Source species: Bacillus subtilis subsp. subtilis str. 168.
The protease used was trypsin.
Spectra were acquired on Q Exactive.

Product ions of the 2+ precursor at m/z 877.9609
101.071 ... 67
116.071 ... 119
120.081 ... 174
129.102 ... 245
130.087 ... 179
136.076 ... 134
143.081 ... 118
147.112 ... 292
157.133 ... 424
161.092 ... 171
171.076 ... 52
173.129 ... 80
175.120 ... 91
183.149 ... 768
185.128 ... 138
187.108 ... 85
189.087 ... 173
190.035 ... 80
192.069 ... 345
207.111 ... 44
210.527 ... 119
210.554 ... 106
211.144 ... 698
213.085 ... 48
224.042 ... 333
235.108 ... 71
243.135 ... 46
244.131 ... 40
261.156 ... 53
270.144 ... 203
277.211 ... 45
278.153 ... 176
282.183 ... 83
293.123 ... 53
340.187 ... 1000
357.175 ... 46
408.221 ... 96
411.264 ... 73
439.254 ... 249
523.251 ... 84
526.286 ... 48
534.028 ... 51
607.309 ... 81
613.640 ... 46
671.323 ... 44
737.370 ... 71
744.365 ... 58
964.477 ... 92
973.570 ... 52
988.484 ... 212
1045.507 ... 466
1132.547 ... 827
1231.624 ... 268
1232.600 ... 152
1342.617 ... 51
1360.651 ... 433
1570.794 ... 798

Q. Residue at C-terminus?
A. Lysine, symbol K.

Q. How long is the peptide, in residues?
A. 16 residues in total.

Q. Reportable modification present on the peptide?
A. No, nothing to report.

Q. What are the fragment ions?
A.
  120.08 Imm-F
  129.10 y1-H2O
  130.09 y1-NH3
  147.11 y1
  157.13 a2
  183.15 internal-IP-CO
  185.13 b2
  187.11 internal-VS
  211.14 internal-IP
  243.14 internal-LE
  278.15 y2
  282.18 b3
  340.19 internal-PLE
  439.25 internal-PLEV
  523.25 y9^2
  526.29 internal-PLEVS
  607.31 y5
  737.37 y13^2
  744.37 y6
  988.48 y8
  1045.51 y9
  1132.55 y10
  1231.62 y11
  1360.65 y12
  1570.79 y14

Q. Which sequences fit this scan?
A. AIPLEVSGPFHSELMK
Confidence in the match: confident

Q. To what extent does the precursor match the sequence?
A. The theoretical m/z is 877.9609, which gives an error of 0.0 ppm.